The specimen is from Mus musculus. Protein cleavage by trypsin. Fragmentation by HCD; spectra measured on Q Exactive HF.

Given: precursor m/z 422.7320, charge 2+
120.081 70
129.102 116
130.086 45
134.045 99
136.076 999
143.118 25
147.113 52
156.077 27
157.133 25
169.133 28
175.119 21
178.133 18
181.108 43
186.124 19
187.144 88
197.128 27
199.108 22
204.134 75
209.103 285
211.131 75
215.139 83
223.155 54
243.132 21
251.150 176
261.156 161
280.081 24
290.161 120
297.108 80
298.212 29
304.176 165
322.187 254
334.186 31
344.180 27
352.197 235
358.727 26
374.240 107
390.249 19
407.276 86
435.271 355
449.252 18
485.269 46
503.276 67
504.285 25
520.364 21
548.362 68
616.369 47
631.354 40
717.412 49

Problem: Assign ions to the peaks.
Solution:
y1 134.045
imm. Y 136.076
a2 181.108
b2 209.103
y2 297.108
int ALI 298.212
b3-H2O 304.176
b3 322.187
a4 407.276
b4 435.271

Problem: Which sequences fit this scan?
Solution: HALIIYD (0.95)